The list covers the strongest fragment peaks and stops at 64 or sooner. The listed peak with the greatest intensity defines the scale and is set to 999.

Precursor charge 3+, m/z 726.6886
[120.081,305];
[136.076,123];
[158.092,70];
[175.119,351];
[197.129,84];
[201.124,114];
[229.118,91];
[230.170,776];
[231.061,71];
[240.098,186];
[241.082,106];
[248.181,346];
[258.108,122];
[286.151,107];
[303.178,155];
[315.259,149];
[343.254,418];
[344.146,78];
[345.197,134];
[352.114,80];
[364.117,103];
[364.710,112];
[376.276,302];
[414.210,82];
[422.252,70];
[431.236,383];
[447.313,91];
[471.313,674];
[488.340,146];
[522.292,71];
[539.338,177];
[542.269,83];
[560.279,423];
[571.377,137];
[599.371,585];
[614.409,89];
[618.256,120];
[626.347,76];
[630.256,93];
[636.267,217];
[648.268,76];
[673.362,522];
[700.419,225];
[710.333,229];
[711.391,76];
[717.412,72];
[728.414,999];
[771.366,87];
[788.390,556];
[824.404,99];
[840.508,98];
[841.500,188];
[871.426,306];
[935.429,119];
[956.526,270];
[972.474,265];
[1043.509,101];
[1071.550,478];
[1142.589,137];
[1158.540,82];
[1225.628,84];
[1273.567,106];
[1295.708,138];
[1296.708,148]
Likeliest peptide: [TMT6plex]-LQQELDDATM[Oxidation]DLEQQR
Match probability: 99%
Alternative assignments: nothing close
Chemical formula: C86[13C]4H149N24[15N]O35S; Monoisotopic mass: 2177.0473 Da; Precursor mass error: -1.5 ppm; Intensity explained: 73%; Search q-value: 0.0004; Residues whose order the peaks leave open: none
Identified fragments:
ion	m/z
y1-17	158.092
y1	175.119
int. LD-28	201.124
int. LD	229.118
whole tag	230.170
int. DD	231.061
int. QE-18	240.098
int. QE	258.108
y2-17	286.151
y2	303.178
a1	315.259
b1	343.254
int. LDD	344.146
int. TM[Oxidation]D	364.117
y3-17	414.210
y3	431.236
b2	471.313
y4-18	542.269
y4	560.279
a3	571.377
b3	599.371
y5	673.362
a4	700.419
b4-17	711.391
b4	728.414
y6-17	771.366
y6	788.390
b5	841.500
y7-64	871.426
y7	935.429
b6	956.526
y8-64	972.474
y9-64	1043.509
b7	1071.550
b8	1142.589
y10-64	1158.540
b9-18	1225.628
y11-64	1273.567

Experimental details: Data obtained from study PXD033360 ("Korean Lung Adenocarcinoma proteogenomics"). Organism(s): Homo sapiens. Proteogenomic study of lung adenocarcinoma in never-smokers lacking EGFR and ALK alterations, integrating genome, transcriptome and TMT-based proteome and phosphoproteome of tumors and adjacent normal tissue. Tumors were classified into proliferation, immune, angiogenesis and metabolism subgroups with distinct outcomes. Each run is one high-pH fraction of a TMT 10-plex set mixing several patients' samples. Sample conditions: material: lung tissue; clinical group: never-smoker lung adenocarcinoma without EGFR or ALK alteration; extract: tryptic peptides, high-pH reversed-phase fraction, global proteome; fraction: 11. The peptides come from proteins digested with trypsin. Setup: Q Exactive, HCD.